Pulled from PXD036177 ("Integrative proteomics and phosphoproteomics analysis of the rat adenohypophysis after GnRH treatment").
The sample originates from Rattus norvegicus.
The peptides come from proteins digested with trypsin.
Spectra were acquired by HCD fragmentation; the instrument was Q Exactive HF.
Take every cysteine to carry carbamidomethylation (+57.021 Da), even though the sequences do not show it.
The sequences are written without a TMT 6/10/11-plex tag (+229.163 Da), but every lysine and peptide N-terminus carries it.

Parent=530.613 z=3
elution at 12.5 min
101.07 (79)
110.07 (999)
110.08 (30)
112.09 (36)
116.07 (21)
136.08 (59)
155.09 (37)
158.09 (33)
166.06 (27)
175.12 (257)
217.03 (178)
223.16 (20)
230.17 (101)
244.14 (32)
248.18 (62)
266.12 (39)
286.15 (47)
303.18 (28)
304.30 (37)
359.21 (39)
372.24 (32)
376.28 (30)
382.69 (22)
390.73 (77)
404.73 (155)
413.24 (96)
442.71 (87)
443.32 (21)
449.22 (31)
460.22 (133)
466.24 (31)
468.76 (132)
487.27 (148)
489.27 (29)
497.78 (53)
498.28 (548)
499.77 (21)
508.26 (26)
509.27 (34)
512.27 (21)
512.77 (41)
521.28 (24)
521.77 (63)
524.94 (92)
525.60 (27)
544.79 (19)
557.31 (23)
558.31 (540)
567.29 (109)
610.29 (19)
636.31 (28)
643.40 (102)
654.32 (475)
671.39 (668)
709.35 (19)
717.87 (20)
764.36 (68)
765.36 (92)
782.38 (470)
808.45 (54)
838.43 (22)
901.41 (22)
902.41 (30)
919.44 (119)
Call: EQALHQSTYQR
P(correct): 0.99
Could also be: none found
Monoisotopic mass: 1588.8161 Da
Matched intensity: 74%
Source protein: Solute carrier family 7, member 14 (Slc7a14, D3ZSU3)
Location: 685-695
Species: Rattus norvegicus
Measured neutral mass: 1588.817 Da
Residues whose order the peaks leave open: none
Fragment assignments: {"175.12": "y1", "303.18": "y2", "466.24": "y3", "567.29": "y4", "654.32": "y5", "782.38": "y6", "919.44": "y7", "460.22": "y7²⁺", "359.21": "b1", "487.27": "b2", "558.31": "b3", "671.39": "b4", "808.45": "b5", "404.73": "b5²⁺", "468.76": "b6²⁺", "512.27": "b7²⁺", "158.09": "y1-NH3", "286.15": "y2-NH3", "449.22": "y3-NH3", "636.31": "y5-H2O", "764.36": "y6-H2O", "765.36": "y6-NH3", "382.69": "y6-H2O²⁺", "902.41": "y7-NH3", "643.40": "a4", "524.94": "prec-NH3³⁺", "266.12": "HQ internal", "101.07": "immonium Q", "110.07": "immonium H", "112.09": "immonium R-NH3", "136.08": "immonium Y", "230.17": "tag ion"}